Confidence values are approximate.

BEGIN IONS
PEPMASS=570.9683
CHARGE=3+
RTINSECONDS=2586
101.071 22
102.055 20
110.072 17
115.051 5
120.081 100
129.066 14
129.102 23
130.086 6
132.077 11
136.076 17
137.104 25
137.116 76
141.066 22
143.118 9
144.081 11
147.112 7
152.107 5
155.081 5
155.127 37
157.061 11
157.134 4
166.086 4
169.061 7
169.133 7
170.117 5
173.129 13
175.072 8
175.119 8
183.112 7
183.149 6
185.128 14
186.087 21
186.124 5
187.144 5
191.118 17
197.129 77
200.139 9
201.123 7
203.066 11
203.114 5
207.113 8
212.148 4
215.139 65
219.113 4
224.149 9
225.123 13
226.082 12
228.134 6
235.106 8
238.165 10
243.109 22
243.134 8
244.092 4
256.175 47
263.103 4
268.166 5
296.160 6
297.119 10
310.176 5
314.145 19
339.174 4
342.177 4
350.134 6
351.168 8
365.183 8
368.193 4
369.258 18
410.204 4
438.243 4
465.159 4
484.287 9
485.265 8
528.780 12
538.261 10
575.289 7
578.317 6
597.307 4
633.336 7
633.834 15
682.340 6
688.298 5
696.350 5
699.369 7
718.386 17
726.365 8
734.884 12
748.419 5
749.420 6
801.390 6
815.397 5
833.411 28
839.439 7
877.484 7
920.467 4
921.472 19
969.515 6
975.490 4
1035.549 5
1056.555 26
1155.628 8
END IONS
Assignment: ELANQVSK[Label:13C(6)15N(2)]DFSDITK[Label:13C(6)15N(2)] (99%)
PTMs: a heavy SILAC label on K8 and a heavy SILAC label on K15 | Precursor error: +1.4 ppm | Intensity explained: 60% | Stretches of unproven order: E1-L2, N4-Q5, F10-S11
Fragment assignments:
* 120.08 = F immonium
* 137.12 = y_1-H2O
* 215.14 = a_2
* 256.18 = y_2
* 155.13 = y_1
* 833.41 = y_7
* 1056.56 = y_9
* 101.07 = Q immonium
* 243.11 = int(NQ)
* 186.09 = int(AN)
* 102.06 = a_1
* 314.15 = int(ANQ)
* 369.26 = y_3
* 718.39 = y_6
* 633.83 = y_11-NH3 2+
* 185.13 = int(LA)
* 225.12 = b_2-H2O
* 734.88 = y_13 2+
* 528.78 = y_9 2+
* 203.07 = int(SD)
* 238.17 = y_2-H2O
* 538.26 = b_5-H2O
* 484.29 = y_4
* 200.14 = int(QV-CO)
* 224.15 = int(SK[Label:13C(6)15N(2)])
* 485.27 = y_8 2+
* 175.07 = int(SD-CO)
* 726.37 = y_13-NH3 2+
* 207.11 = int(FS-CO)
* 1155.63 = y_10
* 243.13 = b_2
* 235.11 = int(FS)
* 699.37 = y_12 2+
* 633.34 = y_11-H2O 2+
* 969.52 = y_8
* 350.13 = int(DFS)
* 296.16 = b_3-H2O
* 578.32 = y_10 2+
* 228.13 = int(QV)
* 815.40 = y_7-H2O
* 410.20 = b_4-H2O
* 342.18 = int(NQV)
* 438.24 = int(VSK[Label:13C(6)15N(2)]D)
* 263.10 = int(DF)
* 465.16 = int(DFSD)
* 975.49 = b_9-H2O
* 157.13 = int(LA-CO)
* 339.17 = int(SK[Label:13C(6)15N(2)]D)

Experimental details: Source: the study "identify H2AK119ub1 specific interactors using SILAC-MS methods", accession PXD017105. Organism(s): Homo sapiens. SILAC-labelled 293T nuclear extract; pull-down with biotinylated H2A or H2AK119ub1 mononucleosomes on streptavidin beads; light and heavy eluates combined, in-gel digested; nano-LC-MS/MS on Easy nLC 1000 with Q Exactive. Recorded for this sample: strain: HEK293T; material: nuclear extract pull-down; extract: mononucleosome pull-down, in-gel digest; bait: H2AK119ub1 mononucleosome and unmodified H2A mononucleosome mixed. The proteins were cleaved with trypsin. Mass spectrometer: Q Exactive. Fragmentation method: HCD.